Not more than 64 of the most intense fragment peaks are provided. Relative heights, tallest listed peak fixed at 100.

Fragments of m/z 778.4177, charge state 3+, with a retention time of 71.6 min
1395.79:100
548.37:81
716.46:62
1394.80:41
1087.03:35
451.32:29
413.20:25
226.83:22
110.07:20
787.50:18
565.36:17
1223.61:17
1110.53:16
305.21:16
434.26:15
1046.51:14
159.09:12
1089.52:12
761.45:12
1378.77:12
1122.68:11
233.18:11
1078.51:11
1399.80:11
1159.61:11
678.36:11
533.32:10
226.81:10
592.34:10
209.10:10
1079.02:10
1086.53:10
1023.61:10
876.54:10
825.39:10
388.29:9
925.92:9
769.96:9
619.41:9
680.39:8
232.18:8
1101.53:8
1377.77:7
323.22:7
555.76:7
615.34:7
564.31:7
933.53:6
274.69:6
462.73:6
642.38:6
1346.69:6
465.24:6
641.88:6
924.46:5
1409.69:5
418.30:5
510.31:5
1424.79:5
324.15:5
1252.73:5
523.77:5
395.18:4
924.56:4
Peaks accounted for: 451.32 = y1 +K[TMTpro], 548.37 = y2 +P, 274.69 = y2^2+, 619.41 = y3 +A, 716.46 = y4 +P, 787.50 = y5 +A, 924.56 = y6 +H, 465.24 = b1 +[TMTpro]-C[Carbamidomethyl], 564.31 = b2 +V, 678.36 = b3 +N, 825.39 = b4 +M[Oxidation], 924.46 = b5 +V, 1110.53 = b7 +AD, 1223.61 = b8 +L, 1409.69 = b9 +W, 1159.61 = b8-CH4SO, 395.18 = internal WHA, 110.07 = immonium H, 159.09 = immonium W, 305.21 = intact tag
Best candidate: [TMTpro]-C[Carbamidomethyl]VNM[Oxidation]VADLWHAPAPK[TMTpro]
Match confidence: secure
Chemical formula: C92[13C]14H167N23[15N]4O27S2; Theoretical neutral mass: 2332.2317 Da; Matched intensity: 38%; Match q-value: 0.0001; Order not fixed by the main ion series: A6-D7
Probable second peptide in the scan: [TMTpro]-EVFGPVLHVVR/2 at m/z 778.47, with 510.31 = y4, 533.32 = b2, 680.39 = b3, 876.54 = y8, 933.53 = b6, 1023.61 = y9, 1122.68 = y10

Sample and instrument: The protein sample was treated with trypsin for digestion. The instrument was Orbitrap Fusion Lumos.